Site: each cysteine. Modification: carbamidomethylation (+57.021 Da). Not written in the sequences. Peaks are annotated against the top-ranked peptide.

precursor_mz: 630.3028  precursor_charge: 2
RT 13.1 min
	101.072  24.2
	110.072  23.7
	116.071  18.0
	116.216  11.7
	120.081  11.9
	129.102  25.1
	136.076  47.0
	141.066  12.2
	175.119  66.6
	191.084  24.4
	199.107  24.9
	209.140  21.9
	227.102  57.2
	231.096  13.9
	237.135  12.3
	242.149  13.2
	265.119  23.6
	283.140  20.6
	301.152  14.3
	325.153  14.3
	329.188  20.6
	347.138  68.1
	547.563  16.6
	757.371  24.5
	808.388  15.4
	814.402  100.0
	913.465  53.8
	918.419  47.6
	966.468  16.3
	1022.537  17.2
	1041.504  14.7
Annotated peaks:
- imm(Q), 101.07
- y1, 175.12
- a2, 191.08
- b3-CH4SO, 283.14
- b3, 347.14
- y6, 757.37
- y7, 814.40
- y8, 913.47
Match: M(+15.99)AQVGPEQVER
Confidence in the match: 0.90
Not ruled out: n/a
Modifications: oxidation on M1
Formula: C51H86N16O19S
Calculated mass: 1258.5976 Da
Share of listed intensity explained: 44%
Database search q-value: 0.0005
Taxon: Myxococcus xanthus
Measured neutral mass: 1258.591 Da

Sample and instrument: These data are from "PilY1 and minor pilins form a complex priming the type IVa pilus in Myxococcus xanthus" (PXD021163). Organism(s): Myxococcus xanthus DK 1622. Recorded for this sample: strain: DK1622 derivative. Digested with trypsin. MS instrument: Q Exactive.